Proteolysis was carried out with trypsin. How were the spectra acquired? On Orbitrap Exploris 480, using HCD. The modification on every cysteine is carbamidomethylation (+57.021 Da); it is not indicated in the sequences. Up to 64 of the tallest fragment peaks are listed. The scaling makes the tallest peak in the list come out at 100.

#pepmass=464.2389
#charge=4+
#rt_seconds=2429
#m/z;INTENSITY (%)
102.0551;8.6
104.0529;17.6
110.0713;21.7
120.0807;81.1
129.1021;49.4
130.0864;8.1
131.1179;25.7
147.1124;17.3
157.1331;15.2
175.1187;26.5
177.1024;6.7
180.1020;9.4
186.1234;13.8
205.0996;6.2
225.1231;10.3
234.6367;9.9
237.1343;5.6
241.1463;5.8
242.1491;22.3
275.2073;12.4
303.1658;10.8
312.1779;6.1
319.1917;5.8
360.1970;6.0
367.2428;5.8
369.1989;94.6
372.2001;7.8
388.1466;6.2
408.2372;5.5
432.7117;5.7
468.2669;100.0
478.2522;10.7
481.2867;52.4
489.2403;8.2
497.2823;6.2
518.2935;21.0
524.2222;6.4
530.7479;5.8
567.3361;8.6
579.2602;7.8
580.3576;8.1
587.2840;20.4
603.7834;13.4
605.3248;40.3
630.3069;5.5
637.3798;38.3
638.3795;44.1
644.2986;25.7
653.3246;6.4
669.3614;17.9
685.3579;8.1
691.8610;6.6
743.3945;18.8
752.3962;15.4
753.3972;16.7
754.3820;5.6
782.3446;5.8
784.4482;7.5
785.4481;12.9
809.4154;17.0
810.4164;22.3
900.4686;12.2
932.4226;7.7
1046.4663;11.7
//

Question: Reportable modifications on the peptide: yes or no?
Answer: No modification to report.

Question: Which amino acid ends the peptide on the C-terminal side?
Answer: Arginine (R).

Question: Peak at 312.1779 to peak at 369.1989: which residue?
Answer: The interval measures 57.0210 and matches glycine (G), residue mass 57.0215.

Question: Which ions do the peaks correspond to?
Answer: 175.1187 (y1), 312.1779 (y2), 369.1989 (y3), 468.2669 (y4), 234.6367 (y4^2), 567.3361 (y5), 653.3246 (y12^2), 242.1491 (b2), 900.4686 (b8), 587.2840 (b11^2), 644.2986 (b12^2), 225.1231 (b2-17), 388.1466 (TGDN internal), 110.0713 (imm. H)

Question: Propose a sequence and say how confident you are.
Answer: LQAVHHDVTGDNVVGHR
Est. probability: 0.99
Alternatives: none found
Likely interfering peptide: RPLNVGFSGGEKK, charge 3, m/z 463.59; its peaks: 147.1124 (y1), 275.2073 (y2), 367.2428 (b3), 481.2867 (b4), 518.2935 (y5), 580.3576 (b5), 605.3248 (y6), 637.3798 (b6), 752.3962 (y7), 784.4482 (b7), 809.4154 (y8)